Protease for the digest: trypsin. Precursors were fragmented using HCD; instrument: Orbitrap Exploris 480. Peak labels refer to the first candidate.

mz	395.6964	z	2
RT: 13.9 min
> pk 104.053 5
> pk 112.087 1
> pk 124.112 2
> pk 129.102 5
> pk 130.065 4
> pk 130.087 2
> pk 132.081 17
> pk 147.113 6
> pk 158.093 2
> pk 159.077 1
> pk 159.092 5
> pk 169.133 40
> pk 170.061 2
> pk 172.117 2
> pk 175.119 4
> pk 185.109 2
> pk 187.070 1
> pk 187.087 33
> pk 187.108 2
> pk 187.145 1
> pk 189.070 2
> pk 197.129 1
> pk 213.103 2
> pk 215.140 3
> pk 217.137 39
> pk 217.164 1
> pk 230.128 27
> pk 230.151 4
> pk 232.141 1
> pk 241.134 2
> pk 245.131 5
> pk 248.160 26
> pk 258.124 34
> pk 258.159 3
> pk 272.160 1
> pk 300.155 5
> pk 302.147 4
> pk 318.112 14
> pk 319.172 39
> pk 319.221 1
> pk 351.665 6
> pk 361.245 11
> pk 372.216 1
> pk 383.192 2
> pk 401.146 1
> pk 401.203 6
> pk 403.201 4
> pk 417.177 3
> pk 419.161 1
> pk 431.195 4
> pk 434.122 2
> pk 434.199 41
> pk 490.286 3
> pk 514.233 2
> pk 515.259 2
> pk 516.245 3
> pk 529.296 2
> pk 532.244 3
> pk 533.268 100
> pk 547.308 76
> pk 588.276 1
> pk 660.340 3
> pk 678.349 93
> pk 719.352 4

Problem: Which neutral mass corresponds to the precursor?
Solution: The neutral mass is 789.378 Da, from (m/z − 1.00728) × 2.

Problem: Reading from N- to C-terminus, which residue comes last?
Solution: R, arginine.

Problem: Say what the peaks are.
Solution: 175.119 y1 +R, 232.141 y2 +G, 319.172 y3 +S, 434.199 y4 +D, 533.268 y5 +V, 719.352 y6 +W, 258.124 b2 +AW, 158.093 y1-NH3, 302.147 y3-NH3, 417.177 y4-NH3, 515.259 y5-H2O, 516.245 y5-NH3, 351.665 y6-NH3²⁺, 230.128 a2, 112.087 R-NH3 immonium, 159.092 W immonium

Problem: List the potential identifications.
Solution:
- AWVDSGR (99%)